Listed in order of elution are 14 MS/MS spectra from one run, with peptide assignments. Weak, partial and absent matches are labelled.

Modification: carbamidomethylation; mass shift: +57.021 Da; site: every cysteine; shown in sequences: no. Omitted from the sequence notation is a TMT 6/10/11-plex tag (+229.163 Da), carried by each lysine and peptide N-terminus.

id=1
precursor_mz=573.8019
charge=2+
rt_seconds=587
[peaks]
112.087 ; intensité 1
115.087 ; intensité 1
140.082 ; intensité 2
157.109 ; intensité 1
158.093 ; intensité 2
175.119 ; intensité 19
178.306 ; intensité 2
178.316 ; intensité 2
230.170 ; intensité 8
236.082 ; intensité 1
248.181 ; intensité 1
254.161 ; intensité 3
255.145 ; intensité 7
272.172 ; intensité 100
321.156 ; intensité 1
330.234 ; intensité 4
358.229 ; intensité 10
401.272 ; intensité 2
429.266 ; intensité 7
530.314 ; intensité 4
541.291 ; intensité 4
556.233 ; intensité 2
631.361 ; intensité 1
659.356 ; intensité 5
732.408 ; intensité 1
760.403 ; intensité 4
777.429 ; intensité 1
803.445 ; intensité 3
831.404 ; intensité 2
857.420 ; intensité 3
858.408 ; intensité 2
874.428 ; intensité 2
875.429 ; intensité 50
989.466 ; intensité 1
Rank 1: QATETDPR (prob. 95%)
Precursor error: +1.1 ppm
Order taken from the database: none
Interpreted peaks: 175.119 (y1), 272.172 (y2), 358.229 (b1), 429.266 (b2), 530.314 (b3), 659.356 (b4), 760.403 (b5), 875.429 (b6), 157.109 (y1-H2O), 158.093 (y1-NH3), 254.161 (y2-H2O), 255.145 (y2-NH3), 857.420 (b6-H2O), 858.408 (b6-NH3), 330.234 (a1), 401.272 (a2), 631.361 (a4), 732.408 (a5), 112.087 (immonium R-NH3), 230.170 (whole tag)

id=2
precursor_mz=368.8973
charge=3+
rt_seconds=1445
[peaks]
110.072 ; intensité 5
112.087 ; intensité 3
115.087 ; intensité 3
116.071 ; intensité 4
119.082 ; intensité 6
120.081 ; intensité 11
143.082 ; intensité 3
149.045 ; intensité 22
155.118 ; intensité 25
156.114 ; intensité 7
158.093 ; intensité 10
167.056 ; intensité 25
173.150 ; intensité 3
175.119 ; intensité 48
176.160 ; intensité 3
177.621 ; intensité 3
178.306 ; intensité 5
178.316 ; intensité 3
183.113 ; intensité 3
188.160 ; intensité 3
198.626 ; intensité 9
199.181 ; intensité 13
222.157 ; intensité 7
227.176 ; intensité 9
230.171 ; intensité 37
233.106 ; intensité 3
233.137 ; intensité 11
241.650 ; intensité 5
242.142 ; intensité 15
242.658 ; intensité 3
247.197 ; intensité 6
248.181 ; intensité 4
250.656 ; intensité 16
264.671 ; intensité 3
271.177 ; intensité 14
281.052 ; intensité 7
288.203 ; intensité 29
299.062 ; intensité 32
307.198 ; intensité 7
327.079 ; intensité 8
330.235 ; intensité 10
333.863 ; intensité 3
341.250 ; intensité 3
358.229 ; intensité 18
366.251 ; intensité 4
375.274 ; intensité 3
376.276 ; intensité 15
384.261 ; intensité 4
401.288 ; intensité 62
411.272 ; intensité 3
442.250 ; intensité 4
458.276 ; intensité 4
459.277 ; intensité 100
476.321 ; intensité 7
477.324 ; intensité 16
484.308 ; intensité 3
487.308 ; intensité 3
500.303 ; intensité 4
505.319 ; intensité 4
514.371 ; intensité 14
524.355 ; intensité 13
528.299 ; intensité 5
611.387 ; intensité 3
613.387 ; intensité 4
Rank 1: QAALAFVR (prob. 30%)
Interpreted peaks: 175.119 (y1), 358.229 (b1), 500.303 (b3), 613.387 (b4), 158.093 (y1-NH3), 330.235 (a1), 112.087 (immonium R-NH3), 120.081 (immonium F), 230.171 (whole tag)

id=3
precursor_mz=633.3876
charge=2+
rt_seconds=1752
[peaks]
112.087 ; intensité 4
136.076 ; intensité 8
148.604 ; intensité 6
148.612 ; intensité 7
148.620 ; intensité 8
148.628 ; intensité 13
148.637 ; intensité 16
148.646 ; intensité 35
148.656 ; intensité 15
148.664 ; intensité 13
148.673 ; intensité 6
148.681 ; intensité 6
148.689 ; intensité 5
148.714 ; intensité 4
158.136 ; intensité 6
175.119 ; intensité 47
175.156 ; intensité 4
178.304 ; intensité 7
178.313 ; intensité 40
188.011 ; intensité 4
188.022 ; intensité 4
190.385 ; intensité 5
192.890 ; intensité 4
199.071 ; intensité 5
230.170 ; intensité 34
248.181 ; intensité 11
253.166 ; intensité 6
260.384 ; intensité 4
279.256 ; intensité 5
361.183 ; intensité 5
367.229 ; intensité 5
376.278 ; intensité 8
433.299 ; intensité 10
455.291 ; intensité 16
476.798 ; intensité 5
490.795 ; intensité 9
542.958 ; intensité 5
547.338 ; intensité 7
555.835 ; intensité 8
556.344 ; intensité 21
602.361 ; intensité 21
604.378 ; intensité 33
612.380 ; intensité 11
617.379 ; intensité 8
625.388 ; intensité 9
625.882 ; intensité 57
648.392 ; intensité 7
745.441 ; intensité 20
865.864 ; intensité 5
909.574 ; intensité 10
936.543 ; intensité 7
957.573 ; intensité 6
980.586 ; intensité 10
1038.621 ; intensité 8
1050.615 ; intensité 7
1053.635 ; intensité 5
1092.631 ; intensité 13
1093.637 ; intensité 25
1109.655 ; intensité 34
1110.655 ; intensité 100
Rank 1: none found

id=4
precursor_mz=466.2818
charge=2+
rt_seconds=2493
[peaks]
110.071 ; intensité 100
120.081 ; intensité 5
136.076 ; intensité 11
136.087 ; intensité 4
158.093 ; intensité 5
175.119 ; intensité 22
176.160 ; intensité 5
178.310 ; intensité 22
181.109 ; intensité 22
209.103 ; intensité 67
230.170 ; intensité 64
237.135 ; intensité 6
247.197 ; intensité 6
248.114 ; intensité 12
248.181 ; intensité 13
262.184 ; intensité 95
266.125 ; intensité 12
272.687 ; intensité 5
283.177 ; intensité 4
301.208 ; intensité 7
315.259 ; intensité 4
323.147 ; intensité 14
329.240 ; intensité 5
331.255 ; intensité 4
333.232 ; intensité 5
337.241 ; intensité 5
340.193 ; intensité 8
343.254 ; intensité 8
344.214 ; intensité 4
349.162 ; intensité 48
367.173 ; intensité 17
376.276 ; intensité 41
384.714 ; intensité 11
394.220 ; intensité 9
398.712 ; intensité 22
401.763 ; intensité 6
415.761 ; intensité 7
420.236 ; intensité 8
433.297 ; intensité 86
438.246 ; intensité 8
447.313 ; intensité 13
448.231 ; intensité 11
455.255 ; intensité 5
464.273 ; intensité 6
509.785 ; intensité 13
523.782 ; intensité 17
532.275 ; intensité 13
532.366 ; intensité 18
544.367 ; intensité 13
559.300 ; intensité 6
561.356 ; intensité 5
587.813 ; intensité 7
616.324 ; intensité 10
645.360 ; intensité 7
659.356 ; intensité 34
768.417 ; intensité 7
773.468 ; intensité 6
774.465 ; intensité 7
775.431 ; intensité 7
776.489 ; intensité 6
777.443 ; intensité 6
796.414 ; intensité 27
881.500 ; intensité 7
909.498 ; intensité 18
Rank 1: none found

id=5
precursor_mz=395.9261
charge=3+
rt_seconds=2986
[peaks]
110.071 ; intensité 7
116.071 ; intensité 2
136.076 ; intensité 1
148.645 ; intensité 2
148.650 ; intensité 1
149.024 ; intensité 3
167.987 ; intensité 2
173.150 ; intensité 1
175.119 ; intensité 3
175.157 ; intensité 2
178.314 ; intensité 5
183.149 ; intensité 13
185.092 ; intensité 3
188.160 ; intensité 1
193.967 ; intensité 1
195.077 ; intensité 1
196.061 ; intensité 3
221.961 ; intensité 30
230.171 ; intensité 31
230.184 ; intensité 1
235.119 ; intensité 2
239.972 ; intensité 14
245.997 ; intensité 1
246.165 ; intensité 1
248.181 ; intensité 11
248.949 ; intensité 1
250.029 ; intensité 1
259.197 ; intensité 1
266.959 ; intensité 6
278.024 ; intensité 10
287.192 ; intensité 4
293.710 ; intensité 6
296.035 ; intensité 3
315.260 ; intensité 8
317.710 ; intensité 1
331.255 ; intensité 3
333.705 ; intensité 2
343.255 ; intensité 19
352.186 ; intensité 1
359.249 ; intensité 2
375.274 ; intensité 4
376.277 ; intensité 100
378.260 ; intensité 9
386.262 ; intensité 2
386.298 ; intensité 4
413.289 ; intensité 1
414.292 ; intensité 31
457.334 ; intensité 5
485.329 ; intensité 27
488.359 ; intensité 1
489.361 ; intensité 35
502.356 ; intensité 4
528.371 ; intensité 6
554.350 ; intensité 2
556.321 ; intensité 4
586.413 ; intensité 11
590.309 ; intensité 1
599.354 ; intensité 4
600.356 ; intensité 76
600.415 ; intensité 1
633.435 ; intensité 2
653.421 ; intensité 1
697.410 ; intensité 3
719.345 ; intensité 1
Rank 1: unidentified

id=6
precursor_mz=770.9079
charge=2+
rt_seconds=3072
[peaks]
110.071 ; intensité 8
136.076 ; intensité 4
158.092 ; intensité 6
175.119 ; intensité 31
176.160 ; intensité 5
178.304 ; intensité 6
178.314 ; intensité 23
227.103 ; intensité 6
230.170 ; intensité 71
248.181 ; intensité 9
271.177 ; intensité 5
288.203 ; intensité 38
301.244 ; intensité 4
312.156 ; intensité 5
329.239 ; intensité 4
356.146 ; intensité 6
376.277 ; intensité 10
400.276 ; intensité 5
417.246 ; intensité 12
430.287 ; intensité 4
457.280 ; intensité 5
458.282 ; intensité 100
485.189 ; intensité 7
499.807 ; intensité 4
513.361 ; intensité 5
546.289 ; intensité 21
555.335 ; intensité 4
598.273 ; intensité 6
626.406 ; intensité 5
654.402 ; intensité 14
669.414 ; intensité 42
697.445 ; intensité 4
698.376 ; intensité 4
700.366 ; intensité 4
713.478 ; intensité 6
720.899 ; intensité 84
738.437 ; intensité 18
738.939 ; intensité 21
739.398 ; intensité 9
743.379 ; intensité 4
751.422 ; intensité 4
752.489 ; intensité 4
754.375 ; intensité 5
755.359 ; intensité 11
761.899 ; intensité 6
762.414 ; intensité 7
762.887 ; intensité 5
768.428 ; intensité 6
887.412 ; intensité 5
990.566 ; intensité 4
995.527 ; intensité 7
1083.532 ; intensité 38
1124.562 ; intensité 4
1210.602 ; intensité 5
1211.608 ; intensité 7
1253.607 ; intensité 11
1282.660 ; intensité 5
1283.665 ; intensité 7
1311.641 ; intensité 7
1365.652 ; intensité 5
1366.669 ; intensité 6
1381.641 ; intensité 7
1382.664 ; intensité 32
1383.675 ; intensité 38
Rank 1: ETSFTSLEELR (prob. 50%)
Interpreted peaks: 175.119 (y1), 288.203 (y2), 417.246 (y3), 546.289 (y4), 995.527 (b7), 1124.562 (b8), 1253.607 (b9), 158.092 (y1-NH3), 271.177 (y2-NH3), 761.899 (precursor-H2O++), 230.170 (whole tag)

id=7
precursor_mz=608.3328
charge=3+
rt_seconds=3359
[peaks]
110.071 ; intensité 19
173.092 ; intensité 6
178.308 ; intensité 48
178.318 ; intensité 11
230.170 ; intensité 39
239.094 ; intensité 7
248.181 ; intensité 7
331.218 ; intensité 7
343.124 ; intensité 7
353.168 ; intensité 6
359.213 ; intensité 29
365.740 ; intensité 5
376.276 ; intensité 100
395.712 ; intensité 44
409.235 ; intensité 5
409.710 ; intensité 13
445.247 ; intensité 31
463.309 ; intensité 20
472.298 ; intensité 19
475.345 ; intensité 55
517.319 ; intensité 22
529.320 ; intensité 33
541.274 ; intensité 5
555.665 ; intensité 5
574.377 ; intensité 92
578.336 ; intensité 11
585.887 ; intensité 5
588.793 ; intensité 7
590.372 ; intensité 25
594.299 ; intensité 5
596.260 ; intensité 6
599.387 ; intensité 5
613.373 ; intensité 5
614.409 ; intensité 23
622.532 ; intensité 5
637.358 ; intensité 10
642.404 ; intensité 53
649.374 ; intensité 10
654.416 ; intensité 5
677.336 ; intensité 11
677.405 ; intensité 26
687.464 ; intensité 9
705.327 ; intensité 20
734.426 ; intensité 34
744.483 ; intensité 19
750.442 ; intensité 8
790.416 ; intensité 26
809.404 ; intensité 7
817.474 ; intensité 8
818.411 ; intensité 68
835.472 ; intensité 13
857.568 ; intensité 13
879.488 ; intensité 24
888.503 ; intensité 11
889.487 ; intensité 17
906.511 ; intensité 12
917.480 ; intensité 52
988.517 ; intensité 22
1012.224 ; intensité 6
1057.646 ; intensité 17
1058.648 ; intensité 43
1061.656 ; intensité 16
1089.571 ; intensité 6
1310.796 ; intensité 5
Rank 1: unidentified
Seems to contain ions of: ELGIPTK, charge 2, m/z 608.39; its peaks: 376.276 (y1), 472.298 (b2), 529.320 (b3), 574.377 (y3), 642.404 (b4), 687.464 (y4), 744.483 (y5), 857.568 (y6)

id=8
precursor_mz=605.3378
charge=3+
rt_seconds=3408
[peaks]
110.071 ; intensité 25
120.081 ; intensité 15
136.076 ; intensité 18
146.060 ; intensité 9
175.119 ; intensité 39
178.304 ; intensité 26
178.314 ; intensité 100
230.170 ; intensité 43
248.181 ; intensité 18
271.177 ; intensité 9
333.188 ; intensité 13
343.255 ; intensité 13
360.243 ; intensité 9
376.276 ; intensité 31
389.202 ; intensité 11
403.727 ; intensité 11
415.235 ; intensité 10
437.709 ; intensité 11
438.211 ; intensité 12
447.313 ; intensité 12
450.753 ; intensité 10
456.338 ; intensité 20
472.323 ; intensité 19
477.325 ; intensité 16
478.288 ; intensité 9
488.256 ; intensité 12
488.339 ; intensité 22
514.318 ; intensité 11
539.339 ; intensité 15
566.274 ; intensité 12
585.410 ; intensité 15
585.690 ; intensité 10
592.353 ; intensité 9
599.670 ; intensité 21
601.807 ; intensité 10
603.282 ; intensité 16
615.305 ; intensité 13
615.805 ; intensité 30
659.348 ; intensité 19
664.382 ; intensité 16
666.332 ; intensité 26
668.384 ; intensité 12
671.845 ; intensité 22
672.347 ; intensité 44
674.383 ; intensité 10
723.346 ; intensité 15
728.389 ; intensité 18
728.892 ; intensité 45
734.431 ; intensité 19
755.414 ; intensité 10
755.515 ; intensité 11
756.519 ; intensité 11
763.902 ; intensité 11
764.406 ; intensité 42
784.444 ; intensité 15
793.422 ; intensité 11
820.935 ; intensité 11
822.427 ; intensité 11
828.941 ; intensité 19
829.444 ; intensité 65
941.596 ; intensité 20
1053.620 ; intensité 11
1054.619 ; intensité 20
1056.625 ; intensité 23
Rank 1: EEDRDGQAVIIALR (prob. 95%)
Precursor error: +1.0 ppm
Order taken from the database: E1-E2, R4-D5, G6-Q7, A8-V9
Interpreted peaks: 175.119 (y1), 472.323 (y4), 585.410 (y5), 755.515 (y7), 488.256 (b2), 603.282 (b3), 437.709 (b5++), 615.305 (b9++), 671.845 (b10++), 728.389 (b11++), 763.902 (b12++), 271.177 (y2-NH3), 230.170 (whole tag), 438.211 (b5++ 13C)

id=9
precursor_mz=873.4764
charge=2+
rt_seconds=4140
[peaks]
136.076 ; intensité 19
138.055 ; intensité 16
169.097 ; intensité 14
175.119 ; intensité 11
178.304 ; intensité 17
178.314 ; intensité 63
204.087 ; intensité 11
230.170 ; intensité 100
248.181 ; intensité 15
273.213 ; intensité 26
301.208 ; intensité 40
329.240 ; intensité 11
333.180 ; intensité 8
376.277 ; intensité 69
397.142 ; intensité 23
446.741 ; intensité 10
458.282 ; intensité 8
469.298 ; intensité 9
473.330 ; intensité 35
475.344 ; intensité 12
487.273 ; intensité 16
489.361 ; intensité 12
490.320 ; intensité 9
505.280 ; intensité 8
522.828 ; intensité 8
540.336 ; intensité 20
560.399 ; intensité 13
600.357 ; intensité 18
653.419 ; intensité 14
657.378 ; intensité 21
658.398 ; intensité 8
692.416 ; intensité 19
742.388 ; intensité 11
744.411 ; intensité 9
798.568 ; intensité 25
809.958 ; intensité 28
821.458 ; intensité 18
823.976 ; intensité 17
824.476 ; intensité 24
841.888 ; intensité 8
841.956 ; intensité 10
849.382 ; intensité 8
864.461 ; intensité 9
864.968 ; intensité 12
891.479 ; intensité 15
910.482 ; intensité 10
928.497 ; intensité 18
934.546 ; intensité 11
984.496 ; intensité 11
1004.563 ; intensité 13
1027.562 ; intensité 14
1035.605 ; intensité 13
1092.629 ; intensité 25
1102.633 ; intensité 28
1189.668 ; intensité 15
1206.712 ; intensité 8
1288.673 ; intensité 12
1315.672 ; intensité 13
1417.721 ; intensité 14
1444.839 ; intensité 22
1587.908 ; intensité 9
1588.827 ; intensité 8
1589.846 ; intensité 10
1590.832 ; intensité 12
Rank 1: VETANFLPEQVNR (prob. 80%)
Interpreted peaks: 175.119 (y1), 742.388 (y6), 1288.673 (y11), 1417.721 (y12), 329.240 (b1), 458.282 (b2), 744.411 (b5), 891.479 (b6), 1004.563 (b7), 864.968 (precursor-NH3++), 230.170 (whole tag)
Further peaks fit a co-eluting peptide: APAALGPYSQAIK, charge 2, m/z 873.02; its peaks: 376.277 (y1), 469.298 (b3), 489.361 (y2), 540.336 (b4), 560.399 (y3), 653.419 (b5), 1035.605 (y7), 1092.629 (y8), 1444.839 (y12)

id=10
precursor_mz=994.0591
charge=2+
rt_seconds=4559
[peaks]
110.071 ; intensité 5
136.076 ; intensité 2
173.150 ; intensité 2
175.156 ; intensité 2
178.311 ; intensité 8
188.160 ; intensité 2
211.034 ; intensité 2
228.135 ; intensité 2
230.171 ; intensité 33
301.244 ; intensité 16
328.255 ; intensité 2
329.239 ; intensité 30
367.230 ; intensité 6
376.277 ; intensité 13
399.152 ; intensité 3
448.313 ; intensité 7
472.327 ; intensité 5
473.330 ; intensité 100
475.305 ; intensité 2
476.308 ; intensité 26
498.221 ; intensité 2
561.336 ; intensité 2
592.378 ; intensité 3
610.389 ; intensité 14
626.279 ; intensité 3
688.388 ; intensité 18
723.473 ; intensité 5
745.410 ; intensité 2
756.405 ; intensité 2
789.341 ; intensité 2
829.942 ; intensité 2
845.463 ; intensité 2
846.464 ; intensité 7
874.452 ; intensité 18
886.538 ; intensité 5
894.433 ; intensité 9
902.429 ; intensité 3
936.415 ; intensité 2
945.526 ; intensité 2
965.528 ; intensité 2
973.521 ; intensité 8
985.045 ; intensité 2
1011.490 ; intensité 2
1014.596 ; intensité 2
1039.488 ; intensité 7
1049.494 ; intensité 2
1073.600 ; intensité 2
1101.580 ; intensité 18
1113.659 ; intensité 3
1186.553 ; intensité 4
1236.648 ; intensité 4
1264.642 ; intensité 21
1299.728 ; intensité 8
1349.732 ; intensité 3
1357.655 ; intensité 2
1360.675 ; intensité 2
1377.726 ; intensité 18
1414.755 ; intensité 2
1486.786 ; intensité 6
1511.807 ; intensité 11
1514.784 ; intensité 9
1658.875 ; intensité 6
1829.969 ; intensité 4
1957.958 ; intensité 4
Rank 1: unidentified

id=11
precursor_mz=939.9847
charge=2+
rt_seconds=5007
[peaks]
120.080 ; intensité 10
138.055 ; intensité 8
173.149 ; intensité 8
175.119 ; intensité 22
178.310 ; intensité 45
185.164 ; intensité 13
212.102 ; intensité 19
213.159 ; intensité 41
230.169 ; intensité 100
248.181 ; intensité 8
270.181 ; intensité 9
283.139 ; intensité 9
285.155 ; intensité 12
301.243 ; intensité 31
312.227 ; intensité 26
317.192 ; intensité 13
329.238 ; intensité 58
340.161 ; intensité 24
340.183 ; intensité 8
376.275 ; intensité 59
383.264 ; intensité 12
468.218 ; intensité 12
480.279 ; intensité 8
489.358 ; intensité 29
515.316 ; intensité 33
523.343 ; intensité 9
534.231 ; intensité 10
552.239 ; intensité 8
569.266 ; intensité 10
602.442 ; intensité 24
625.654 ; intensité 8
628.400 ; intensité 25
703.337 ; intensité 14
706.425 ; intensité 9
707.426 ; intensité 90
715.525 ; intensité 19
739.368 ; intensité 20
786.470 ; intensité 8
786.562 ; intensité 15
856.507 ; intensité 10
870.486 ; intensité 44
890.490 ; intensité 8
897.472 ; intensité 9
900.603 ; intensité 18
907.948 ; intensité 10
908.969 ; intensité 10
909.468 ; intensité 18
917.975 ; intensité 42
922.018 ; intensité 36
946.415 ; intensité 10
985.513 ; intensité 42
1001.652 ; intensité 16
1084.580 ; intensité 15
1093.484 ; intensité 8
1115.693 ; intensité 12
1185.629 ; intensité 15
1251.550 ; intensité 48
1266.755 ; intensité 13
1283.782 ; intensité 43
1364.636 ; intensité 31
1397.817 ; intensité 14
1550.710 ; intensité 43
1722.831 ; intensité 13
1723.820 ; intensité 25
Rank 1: VWLGTFNEQEEAAR (prob. 95%)
Precursor error: +3.9 ppm
Order taken from the database: G4-T5, N7-E8, Q9-E11
Interpreted peaks: 175.119 (y1), 317.192 (y3), 703.337 (y6), 946.415 (y8), 1093.484 (y9), 1251.550 (y11), 1364.636 (y12), 1550.710 (y13), 329.238 (b1), 515.316 (b2), 628.400 (b3), 786.470 (b5), 301.243 (a1), 120.080 (immonium F), 230.169 (whole tag)

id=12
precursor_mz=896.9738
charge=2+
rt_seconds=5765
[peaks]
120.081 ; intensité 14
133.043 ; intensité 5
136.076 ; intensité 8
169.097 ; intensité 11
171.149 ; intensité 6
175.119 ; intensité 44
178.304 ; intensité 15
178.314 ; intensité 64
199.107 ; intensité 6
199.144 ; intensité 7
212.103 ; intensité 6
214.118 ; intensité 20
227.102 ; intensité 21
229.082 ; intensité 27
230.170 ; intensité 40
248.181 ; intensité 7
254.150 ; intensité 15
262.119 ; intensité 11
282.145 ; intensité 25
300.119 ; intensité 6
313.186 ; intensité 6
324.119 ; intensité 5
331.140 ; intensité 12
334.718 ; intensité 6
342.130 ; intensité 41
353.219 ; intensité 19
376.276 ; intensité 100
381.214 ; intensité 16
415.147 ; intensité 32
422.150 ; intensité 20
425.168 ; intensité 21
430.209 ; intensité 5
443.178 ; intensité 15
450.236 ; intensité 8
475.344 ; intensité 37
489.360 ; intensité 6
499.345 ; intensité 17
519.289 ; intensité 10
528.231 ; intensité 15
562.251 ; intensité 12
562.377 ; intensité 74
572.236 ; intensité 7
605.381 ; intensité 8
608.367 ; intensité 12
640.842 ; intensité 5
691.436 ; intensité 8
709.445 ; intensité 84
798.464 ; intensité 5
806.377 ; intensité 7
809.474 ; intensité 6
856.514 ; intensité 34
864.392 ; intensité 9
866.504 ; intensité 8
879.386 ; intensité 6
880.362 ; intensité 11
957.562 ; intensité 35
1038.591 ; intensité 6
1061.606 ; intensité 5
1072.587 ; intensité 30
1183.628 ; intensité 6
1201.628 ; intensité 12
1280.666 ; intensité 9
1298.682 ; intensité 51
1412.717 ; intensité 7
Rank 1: unknown

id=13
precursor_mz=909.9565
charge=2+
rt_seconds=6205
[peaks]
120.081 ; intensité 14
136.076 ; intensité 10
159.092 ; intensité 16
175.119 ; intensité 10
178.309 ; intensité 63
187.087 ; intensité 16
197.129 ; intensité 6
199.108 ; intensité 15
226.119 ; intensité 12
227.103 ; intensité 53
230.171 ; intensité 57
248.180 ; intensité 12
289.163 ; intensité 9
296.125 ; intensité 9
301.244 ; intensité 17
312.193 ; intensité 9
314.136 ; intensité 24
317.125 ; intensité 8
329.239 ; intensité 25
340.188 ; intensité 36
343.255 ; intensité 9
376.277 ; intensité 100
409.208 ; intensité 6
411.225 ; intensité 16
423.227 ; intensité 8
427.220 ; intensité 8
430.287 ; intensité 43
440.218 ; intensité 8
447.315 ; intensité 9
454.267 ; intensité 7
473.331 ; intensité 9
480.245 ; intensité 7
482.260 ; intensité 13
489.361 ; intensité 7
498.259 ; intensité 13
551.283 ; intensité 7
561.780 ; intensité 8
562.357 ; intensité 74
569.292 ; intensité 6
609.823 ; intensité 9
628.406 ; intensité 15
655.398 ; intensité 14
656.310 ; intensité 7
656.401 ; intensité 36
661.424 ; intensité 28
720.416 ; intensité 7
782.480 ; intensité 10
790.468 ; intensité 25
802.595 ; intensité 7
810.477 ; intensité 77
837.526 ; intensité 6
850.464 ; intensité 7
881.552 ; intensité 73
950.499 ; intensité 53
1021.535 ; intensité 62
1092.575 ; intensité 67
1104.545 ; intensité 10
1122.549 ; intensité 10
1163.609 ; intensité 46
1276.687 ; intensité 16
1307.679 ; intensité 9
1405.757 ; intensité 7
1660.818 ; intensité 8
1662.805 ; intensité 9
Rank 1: none found

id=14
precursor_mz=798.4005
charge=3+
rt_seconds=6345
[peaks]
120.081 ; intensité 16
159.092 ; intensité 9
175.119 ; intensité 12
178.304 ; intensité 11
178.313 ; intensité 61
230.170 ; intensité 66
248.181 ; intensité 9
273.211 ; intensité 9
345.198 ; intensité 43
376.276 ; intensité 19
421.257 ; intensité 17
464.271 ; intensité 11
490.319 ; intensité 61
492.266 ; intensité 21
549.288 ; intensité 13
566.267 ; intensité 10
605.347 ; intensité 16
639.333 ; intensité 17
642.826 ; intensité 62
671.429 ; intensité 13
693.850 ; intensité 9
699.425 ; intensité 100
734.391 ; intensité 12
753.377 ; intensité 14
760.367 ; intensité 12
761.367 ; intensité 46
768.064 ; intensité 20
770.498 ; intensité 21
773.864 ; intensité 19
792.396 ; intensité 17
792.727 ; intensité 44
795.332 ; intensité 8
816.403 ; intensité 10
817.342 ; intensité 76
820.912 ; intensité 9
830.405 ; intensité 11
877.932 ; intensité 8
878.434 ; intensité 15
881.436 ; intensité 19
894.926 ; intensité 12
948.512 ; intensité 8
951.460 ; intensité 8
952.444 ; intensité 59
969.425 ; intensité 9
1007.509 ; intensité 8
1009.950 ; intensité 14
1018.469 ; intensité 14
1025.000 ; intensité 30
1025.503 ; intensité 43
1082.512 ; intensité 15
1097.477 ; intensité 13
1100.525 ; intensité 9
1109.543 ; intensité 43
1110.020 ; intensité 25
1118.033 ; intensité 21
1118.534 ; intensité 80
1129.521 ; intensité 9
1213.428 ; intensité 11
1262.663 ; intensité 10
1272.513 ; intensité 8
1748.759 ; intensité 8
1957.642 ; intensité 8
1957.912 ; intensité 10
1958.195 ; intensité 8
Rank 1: unknown

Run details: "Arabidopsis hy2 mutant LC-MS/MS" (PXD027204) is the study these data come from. Source species: Arabidopsis thaliana. The sample: strain: Col-4; material: seedlings; genotype: wild type; medium: half-strength Murashige and Skoog, 1% sucrose, agar; fraction: 5. The digestion used trypsin. The instrument in this experiment was Orbitrap Fusion Lumos; ions were fragmented by HCD.